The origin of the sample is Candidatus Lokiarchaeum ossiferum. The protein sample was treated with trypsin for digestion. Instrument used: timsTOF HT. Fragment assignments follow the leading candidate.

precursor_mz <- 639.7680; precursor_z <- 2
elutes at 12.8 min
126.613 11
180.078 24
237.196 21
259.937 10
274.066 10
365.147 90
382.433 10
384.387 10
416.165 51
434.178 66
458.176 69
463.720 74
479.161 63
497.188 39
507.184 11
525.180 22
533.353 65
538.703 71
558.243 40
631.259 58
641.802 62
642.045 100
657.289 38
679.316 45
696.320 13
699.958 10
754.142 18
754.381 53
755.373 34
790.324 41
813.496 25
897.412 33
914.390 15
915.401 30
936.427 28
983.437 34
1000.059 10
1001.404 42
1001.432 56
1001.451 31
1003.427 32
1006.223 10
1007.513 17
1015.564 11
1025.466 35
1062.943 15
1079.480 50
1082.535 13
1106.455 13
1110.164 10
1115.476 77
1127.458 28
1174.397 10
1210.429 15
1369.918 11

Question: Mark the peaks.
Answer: b3 (365.147), b4 (525.180), y4 (558.243), parent-NH3²⁺ (631.259), y6 (754.381), y7 (914.390), y8-H2O (983.437), y8 (1001.432), y9 (1115.476)

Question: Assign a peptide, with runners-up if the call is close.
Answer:
- YNSC[Carbamidomethyl]PVC[Carbamidomethyl]HNK	confident, 99%

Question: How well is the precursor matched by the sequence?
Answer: Error in ppm: -5.2 (calculated m/z 639.7713).

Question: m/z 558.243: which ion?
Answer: Peak at m/z 558.243, assigned y4: the last 4 residues (CHNK), charge 1+.

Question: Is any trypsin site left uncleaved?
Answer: None.